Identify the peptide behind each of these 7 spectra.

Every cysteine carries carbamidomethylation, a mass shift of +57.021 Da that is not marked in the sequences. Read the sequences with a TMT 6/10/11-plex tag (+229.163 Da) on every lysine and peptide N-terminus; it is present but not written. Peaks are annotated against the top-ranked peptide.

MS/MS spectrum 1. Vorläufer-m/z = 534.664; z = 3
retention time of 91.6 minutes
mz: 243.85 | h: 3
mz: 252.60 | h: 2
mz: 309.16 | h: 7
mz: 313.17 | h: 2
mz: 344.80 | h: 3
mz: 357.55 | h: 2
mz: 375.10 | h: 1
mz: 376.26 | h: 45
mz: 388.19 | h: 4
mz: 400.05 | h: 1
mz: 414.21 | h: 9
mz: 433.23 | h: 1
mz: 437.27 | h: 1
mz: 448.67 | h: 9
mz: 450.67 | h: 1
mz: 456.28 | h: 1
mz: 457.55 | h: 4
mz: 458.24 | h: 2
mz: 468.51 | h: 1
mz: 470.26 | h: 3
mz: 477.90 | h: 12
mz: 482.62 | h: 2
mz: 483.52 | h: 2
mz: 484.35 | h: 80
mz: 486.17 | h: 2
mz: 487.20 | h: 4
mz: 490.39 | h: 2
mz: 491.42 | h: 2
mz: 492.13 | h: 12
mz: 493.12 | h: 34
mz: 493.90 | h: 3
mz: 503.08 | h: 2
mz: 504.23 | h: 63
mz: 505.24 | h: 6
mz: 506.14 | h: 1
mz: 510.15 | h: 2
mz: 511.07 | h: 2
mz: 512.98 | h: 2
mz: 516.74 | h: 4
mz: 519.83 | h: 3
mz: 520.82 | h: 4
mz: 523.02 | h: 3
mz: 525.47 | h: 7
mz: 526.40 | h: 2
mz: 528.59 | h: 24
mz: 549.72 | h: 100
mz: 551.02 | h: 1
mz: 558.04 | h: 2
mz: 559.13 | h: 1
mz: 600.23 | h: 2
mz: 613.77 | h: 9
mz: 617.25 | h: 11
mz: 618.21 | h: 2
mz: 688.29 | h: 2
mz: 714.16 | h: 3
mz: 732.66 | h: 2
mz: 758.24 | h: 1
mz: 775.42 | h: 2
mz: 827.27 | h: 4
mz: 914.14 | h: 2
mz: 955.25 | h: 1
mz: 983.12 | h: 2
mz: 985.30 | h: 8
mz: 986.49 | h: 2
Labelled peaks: y1 = 376.26; y2 = 504.23; y2^2 = 252.60; y3 = 617.25; y3^2 = 309.16; y4^2 = 344.80; y5 = 775.42; b4 = 714.16; b5 = 827.27; b5^2 = 414.21; b7 = 985.30; b7^2 = 493.12; b8^2 = 549.72; b9^2 = 613.77; y3-NH3 = 600.23; b6-H2O^2 = 448.67; b7-H2O^2 = 484.35; parent-H2O^3 = 528.59; y2 13C = 505.24; y3 13C = 618.21; b7 13C = 986.49
Best match: WAQVLSALQK
Certainty: secure, 99%
Alternative assignments: none in contention

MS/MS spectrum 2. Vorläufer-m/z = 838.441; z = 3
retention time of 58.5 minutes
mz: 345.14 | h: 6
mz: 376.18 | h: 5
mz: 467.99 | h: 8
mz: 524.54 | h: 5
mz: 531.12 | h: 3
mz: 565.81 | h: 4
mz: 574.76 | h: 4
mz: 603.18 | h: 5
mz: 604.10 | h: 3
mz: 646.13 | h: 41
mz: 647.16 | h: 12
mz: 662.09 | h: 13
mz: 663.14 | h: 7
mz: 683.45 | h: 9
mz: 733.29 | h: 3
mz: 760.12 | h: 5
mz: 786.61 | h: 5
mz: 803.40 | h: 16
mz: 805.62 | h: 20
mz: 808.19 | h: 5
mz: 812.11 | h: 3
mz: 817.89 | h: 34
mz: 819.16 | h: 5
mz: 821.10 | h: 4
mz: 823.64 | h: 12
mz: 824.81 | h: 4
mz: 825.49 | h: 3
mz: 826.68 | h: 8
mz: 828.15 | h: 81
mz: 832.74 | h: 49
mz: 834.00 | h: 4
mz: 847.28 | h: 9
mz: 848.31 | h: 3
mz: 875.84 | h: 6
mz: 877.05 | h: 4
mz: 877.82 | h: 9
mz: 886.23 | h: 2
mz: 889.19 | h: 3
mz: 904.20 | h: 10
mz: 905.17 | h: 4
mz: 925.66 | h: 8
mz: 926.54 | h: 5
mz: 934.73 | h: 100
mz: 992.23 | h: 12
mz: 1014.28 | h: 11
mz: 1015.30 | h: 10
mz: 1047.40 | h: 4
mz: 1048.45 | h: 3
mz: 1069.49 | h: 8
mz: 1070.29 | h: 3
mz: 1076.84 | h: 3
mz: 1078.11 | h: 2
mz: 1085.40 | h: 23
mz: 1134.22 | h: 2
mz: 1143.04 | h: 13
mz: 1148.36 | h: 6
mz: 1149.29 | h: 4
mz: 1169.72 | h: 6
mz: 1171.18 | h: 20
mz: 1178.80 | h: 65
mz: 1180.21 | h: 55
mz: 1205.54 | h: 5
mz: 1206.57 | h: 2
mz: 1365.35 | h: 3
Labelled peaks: y1 = 376.18; y2 = 733.29; y4^2 = 467.99; y5 = 1047.40; y7 = 1205.54; y10^2 = 805.62; y12^2 = 877.82; y14^2 = 992.23; y15^2 = 1085.40; b1 = 345.14; b2 = 531.12; b3 = 646.13; b4 = 760.12; b6 = 904.20; b8 = 1148.36; b10 = 1365.35; b15^2 = 1069.49; b6-H2O = 886.23; y8^2 or b10^2 = 683.45; b5 or y3 = 847.28; y13^2 or y4 = 934.73; parent-H2O^3 = 832.74; b3 13C = 647.16; b6 13C = 905.17; b8 13C = 1149.29; y7 13C = 1206.57
Best match: DWDNSGPFCGTISNKK
Certainty: secure, 99%
Alternative assignments: none in contention

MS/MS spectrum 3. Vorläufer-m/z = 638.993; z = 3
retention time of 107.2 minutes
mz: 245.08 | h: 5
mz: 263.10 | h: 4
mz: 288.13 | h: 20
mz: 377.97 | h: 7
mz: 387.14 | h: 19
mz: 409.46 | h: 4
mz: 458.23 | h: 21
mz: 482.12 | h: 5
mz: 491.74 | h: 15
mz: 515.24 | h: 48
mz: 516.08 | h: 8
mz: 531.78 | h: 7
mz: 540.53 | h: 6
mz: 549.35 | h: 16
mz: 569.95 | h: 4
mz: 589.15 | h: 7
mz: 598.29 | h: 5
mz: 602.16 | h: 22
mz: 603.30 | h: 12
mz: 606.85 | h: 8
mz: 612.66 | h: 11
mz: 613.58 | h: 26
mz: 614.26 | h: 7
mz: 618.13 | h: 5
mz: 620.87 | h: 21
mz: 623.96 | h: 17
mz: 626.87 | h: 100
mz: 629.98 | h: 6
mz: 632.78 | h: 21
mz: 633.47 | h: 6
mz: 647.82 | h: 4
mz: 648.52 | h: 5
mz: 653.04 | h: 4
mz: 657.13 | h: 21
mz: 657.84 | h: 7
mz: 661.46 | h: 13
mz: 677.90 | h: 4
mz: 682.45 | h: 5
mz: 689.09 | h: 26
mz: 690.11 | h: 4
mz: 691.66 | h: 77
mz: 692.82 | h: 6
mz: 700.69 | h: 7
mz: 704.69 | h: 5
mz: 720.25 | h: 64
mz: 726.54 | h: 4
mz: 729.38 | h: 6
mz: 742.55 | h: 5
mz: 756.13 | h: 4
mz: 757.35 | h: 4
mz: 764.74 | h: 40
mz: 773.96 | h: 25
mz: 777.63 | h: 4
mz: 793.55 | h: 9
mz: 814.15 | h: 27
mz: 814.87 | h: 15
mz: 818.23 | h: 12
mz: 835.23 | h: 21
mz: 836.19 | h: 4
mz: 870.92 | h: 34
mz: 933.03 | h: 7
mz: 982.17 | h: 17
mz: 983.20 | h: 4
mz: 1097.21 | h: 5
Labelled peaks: y2 = 288.13; y3 = 387.14; y4 = 458.23; y5 = 515.24; y6 = 602.16; y7 = 689.09; y8 = 818.23; y11^2 = 598.29; b4 = 720.25; b5 = 835.23; b6 = 982.17; b6^2 = 491.74; b7^2 = 549.35; b8^2 = 613.58; b9^2 = 657.13; b10^2 = 700.69; b11^2 = 729.38; b12^2 = 764.74; b13^2 = 814.15; b14^2 = 870.92; b10-H2O^2 = 691.66; y5 13C = 516.08; y7 13C = 690.11; b5 13C = 836.19; b6 13C = 983.20
Best match: FETIDFDESSGAVLR
Certainty: secure, 99%
Alternative assignments: none in contention

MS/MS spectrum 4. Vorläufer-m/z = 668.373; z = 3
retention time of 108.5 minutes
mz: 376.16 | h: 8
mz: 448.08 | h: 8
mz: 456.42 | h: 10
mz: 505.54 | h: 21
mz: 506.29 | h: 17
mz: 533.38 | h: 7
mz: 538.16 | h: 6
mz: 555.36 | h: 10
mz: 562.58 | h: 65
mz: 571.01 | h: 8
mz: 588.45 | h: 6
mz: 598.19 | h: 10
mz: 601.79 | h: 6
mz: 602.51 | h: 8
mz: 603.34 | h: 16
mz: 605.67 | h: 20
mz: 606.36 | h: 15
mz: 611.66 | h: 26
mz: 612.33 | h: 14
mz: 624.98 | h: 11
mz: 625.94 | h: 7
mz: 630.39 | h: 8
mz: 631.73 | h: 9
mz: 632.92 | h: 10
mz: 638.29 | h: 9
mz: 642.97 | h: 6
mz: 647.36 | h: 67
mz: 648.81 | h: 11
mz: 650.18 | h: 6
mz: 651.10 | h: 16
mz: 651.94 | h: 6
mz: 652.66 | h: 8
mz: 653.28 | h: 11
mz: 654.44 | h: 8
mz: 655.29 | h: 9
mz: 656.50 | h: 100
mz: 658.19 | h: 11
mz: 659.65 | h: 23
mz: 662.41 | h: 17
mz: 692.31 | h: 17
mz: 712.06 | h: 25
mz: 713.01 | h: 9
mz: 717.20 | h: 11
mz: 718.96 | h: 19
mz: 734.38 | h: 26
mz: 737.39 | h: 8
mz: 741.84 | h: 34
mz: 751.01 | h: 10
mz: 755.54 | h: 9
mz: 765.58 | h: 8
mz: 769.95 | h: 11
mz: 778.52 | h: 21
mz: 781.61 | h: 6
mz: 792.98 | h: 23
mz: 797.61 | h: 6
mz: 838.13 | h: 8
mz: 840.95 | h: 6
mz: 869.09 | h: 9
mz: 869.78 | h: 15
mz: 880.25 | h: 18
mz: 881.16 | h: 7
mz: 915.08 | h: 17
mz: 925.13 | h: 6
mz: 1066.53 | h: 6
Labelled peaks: y3 = 448.08; y5 = 692.31; y7 = 880.25; y10^2 = 611.66; b4 = 598.19; b9^2 = 562.58; b11^2 = 656.50; b13^2 = 778.52; b15^2 = 915.08; b11-H2O^2 = 647.36; b12-H2O^2 = 712.06; b2 or b7^2 = 456.42; parent-H2O^3 = 662.41; y7 13C = 881.16
Best match: ILAAAIEVLSTEDCIR
Certainty: probable, 90%
Alternative assignments: none in contention

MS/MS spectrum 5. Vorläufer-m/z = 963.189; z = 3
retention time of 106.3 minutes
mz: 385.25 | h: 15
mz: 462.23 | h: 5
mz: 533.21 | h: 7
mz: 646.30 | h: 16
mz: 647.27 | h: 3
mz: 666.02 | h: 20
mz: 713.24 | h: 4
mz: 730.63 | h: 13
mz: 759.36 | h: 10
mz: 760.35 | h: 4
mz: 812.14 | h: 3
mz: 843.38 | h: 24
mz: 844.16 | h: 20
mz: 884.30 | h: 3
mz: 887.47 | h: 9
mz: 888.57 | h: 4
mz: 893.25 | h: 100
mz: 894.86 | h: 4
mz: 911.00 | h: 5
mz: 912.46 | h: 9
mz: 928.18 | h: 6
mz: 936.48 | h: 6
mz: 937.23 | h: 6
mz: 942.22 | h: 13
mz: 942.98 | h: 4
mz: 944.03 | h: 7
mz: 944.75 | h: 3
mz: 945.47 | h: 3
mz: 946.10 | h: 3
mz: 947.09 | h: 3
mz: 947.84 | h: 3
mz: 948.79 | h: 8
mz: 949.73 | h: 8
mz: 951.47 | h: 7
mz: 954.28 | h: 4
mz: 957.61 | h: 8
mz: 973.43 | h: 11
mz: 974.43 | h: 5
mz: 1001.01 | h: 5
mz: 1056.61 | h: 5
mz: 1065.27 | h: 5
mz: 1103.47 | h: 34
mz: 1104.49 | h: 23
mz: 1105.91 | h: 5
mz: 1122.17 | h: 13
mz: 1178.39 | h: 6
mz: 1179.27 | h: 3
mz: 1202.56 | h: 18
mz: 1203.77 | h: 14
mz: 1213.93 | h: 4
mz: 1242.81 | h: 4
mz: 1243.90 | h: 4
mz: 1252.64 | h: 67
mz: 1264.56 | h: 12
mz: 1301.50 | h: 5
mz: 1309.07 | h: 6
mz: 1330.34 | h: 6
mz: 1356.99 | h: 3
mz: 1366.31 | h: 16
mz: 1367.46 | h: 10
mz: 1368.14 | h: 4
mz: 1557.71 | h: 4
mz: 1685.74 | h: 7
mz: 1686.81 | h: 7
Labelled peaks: y3 = 385.25; y8 = 973.43; y9^2 = 666.02; y10^2 = 730.63; y12 = 1685.74; y13^2 = 893.25; y15^2 = 1001.01; y16^2 = 1065.27; y20^2 = 1264.56; b2 = 462.23; b3 = 533.21; b4 = 646.30; b5 = 759.36; b6 = 887.47; b8 = 1103.47; b9 = 1202.56; b12 = 1557.71; b18^2 = 1252.64; y12^2 or y20^3 = 843.38; b4 13C = 647.27; b5 13C = 760.35; b6 13C = 888.57; y8 13C = 974.43; b8 13C = 1104.49; y12 13C = 1686.81
Best match: MTAILQTDVPEEKPFQTDLPR
Certainty: secure, 99%
Alternative assignments: none in contention

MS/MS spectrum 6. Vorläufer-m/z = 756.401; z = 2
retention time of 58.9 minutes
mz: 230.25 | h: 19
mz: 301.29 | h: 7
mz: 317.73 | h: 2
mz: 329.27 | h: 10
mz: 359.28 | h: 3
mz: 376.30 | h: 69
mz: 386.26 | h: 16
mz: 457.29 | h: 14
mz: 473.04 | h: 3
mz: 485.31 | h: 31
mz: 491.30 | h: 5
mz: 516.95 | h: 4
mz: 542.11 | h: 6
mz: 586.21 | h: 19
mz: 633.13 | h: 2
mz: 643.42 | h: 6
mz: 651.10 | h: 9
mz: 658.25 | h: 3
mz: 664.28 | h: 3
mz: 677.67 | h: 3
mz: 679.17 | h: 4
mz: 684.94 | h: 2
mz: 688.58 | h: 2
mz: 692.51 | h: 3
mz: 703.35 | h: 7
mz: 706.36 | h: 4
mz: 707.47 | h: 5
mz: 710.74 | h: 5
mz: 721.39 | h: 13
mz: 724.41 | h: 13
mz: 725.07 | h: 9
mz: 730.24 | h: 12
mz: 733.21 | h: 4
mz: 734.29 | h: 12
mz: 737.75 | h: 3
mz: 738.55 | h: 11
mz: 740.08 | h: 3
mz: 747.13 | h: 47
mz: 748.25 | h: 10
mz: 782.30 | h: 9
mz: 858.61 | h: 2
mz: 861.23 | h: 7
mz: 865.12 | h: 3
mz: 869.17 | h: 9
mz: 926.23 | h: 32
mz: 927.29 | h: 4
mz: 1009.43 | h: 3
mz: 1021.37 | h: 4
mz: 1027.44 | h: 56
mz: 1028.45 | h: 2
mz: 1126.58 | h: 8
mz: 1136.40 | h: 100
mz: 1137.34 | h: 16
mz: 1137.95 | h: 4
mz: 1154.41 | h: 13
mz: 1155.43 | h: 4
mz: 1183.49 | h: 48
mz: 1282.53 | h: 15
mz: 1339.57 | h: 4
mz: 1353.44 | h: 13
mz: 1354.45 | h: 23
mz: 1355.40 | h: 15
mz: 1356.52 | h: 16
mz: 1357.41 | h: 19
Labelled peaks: y1 = 376.30; y2 = 491.30; y3 = 651.10; y4 = 782.30; y5 = 869.17; y6 = 926.23; y7 = 1027.44; y8 = 1126.58; y9 = 1183.49; b1 = 329.27; b2 = 386.26; b3 = 485.31; b4 = 586.21; b5 = 643.42; b6 = 730.24; b7 = 861.23; b8 = 1021.37; b9 = 1136.40; y1-NH3 = 359.28; y3-H2O = 633.13; y7-H2O = 1009.43; a1 = 301.29; a3 = 457.29; parent-H2O^2 = 747.13; y6 13C = 927.29; y7 13C = 1028.45; b9 13C = 1137.34
Best match: VGVTGSMCDK
Certainty: secure, 99%
Alternative assignments: none in contention

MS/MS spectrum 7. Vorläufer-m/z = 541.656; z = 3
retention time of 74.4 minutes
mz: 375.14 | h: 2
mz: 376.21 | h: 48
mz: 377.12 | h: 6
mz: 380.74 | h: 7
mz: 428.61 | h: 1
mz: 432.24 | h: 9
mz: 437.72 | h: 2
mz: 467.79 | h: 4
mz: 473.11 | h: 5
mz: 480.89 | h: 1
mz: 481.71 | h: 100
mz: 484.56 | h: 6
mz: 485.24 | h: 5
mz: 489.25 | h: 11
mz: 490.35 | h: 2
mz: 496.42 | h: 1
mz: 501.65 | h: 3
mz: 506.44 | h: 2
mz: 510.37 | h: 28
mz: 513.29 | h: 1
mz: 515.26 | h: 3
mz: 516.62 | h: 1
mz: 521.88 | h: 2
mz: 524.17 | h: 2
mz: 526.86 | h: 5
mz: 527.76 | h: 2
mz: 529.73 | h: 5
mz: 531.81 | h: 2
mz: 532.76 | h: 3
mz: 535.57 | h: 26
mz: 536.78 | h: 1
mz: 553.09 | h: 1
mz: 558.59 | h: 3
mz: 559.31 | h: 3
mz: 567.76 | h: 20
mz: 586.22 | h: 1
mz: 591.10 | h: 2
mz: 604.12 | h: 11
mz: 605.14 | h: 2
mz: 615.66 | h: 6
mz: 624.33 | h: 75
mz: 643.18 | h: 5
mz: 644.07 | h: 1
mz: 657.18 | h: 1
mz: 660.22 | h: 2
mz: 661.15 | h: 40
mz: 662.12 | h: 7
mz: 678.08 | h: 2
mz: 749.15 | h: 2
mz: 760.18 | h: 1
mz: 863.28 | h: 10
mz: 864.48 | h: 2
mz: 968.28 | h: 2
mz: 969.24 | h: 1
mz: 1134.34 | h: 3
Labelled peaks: y1 = 376.21; y2 = 489.25; y3 = 604.12; y4 = 661.15; y5^2 = 380.74; y6^2 = 437.72; b3 = 591.10; b5 = 749.15; b5^2 = 375.14; b6 = 863.28; b6^2 = 432.24; b7^2 = 481.71; b8^2 = 510.37; b9 = 1134.34; b9^2 = 567.76; b10^2 = 624.33; y4-H2O = 643.18; b4-H2O = 660.22; b9-H2O^2 = 558.59; parent-H2O^3 = 535.57; y2 13C = 490.35; y3 13C = 605.14; y4-H2O 13C = 644.07; y4 13C = 662.12
Best match: FTLSANVGDLK
Certainty: secure, 99%
Alternative assignments: none in contention

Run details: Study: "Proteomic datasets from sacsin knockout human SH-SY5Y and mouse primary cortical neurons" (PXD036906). The sample was taken from Mus musculus. Digestion was done with trypsin. Ions fragmented via CID. Low-resolution MS/MS; allow 0.5 m/z on fragment masses.